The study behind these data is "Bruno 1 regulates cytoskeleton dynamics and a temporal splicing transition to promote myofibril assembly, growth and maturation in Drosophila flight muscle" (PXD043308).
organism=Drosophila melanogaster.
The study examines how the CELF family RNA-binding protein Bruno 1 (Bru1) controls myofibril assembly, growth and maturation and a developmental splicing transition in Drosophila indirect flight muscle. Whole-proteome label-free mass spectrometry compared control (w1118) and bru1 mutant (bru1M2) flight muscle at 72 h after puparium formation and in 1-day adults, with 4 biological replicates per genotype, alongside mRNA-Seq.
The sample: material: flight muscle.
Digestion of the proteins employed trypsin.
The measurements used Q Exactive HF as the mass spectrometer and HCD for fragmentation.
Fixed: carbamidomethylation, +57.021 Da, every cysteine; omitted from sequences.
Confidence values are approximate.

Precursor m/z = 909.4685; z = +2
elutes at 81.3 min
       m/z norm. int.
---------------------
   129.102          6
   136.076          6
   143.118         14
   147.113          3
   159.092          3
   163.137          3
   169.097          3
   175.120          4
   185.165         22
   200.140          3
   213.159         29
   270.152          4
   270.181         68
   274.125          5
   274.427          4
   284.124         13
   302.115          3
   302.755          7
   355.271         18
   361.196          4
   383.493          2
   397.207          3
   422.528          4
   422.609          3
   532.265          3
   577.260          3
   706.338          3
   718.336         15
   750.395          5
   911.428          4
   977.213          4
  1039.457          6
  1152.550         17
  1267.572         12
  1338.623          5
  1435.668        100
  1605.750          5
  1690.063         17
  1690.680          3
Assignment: VLGIPADLECFEIWR - 0.99
PTMs: only the fixed ones
Chemical formula: C84H128N20O23S
Calculated monoisotopic mass: 1816.9182 Da
Backbone bonds with an ion: 10 of 14
Source protein: Alanine--tRNA ligase, mitochondrial (AlaRS-m, Q9VRJ1)
Residues: 146-160
Neutral mass: 1816.922 Da
Stretches of unproven order: V1-L2, E9-C10, F11-I13
Fragment ions:
159.092: immonium W
169.097: internal-PA
175.120: y1
185.165: a2
213.159: b2
270.181: b3
284.124: internal-PAD
361.196: y2
397.207: internal-IPAD
718.336: y11(2+)
750.395: y5
1039.457: y7
1152.550: y8
1267.572: y9
1338.623: y10
1435.668: y11
1605.750: y13